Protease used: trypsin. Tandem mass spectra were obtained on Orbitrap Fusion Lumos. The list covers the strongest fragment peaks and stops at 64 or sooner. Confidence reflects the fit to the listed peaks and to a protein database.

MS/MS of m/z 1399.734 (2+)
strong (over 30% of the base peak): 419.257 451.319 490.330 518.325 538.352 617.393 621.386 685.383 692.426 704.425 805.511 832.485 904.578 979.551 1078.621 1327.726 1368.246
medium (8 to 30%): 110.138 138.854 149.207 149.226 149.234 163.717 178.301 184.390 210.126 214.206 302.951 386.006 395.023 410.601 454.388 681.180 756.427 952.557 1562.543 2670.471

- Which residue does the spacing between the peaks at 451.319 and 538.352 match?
  The step is 87.033; serine (S) has residue mass 87.032 and matches it.

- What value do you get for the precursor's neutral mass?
  (m/z − 1.00728) × 2 = 2797.453 Da.

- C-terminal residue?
  Lysine (K)

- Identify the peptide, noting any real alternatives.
  (tmtpro)-NVVSQFVSSM(ox)SASADVLAM(ox)SK(tmtpro) 99%

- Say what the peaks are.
  419.257 → b1
451.319 → y1
490.330 → a2
518.325 → b2
538.352 → y2
617.393 → b3
621.386 → y3-CH4SO
685.383 → y3
692.426 → y4-CH4SO
704.425 → b4
756.427 → y4
805.511 → y5-CH4SO
832.485 → b5
904.578 → y6-CH4SO
979.551 → b6
1078.621 → b7